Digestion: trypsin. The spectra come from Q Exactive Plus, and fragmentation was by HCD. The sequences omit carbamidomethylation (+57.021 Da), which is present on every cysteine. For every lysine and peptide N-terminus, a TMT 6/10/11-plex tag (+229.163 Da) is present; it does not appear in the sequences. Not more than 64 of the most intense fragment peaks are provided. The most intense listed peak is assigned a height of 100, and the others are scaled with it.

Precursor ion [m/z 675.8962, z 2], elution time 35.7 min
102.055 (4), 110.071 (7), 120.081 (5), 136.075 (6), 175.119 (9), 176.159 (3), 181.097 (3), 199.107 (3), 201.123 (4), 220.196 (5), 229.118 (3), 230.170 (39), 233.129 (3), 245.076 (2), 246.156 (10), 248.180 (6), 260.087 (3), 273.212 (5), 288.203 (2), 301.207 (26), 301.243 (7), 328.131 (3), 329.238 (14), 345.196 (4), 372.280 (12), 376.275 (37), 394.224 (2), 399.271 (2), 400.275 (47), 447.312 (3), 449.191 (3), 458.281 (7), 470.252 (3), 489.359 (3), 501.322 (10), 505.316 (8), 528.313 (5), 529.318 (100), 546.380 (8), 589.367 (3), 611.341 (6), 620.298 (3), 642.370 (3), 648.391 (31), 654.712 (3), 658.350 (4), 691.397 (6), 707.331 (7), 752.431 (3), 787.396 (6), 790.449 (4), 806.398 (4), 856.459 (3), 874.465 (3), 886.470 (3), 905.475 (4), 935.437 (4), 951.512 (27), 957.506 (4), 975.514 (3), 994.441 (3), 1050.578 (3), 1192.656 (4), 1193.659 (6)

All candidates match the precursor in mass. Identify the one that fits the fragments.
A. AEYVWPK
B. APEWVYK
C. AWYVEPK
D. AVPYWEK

D

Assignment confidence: 0.98
Annotated peaks:
400.275	b2
230.170	whole tag
376.275	y1
951.512	y5
301.207	b1
372.280	a2
505.316	y2
136.075	imm. Y
691.397	y3
273.212	a1
957.506	b6-18
102.055	imm. E
1050.578	y6
975.514	b6